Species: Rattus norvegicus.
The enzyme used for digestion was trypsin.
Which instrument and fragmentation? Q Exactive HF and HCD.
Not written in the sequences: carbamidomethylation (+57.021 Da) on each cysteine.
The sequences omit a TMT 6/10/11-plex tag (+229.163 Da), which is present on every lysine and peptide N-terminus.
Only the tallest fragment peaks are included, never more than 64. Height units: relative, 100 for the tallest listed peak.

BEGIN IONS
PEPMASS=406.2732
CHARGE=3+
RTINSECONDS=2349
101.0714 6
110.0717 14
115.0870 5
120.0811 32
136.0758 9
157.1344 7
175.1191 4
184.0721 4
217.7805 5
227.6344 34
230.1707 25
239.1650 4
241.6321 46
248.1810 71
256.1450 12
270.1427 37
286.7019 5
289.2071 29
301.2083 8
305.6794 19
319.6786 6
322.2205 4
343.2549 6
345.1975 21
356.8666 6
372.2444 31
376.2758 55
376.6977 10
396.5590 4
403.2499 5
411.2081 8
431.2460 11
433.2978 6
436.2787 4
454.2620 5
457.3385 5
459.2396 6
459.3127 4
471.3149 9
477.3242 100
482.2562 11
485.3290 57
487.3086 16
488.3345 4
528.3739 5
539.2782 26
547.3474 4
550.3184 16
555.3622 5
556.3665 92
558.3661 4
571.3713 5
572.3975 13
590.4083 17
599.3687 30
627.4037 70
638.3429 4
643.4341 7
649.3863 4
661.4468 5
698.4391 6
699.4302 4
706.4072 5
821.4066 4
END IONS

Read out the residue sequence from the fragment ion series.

Precursor: m/z 406.2732; charge: 3+; neutral mass: 1215.798 Da.

y series, C-terminal residue first, counted from water plus a proton (19.018):
y1 376.2758: +357.2580 = K(+229.16)
y2 477.3242: +101.0484 = T
y3 590.4083: +113.0841 = L/I
y4 661.4468: +71.0385 = A
End of the y ladder to MH+: 555.36 = an unread stretch

Reading from the N-terminal end, the b series starts at a proton (1.007):
b1 301.2083: +300.2010 = A with the terminal +229.16
b2 372.2444: +71.0361 = A
b3 485.3290: +113.0846 = L/I
b4 556.3665: +71.0375 = A
b5 627.4037: +71.0372 = A
Gap between the last b ion and the whole peptide (MH+, less water): 571.39 = an unread stretch

Sequence matched: AALAALTK (theoretical mass 1215.796 Da). The steps do not tell L from I, so the letters chosen there are not shown by the ladders.

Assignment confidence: 99%
Identified fragments: {"477.3242": "y2", "556.3665": "b4", "627.4037": "b5", "485.3290": "b3", "376.2758": "y1", "372.2444": "b2", "230.1707": "cleaved tag", "590.4083": "y3", "572.3975": "y3-H2O", "301.2083": "b1", "643.4341": "y4-H2O", "457.3385": "a3", "286.7019": "y3-H2O^2+", "528.3739": "a4", "661.4468": "y4", "322.2205": "y4-H2O^2+", "459.3127": "y2-H2O", "239.1650": "y2^2+"}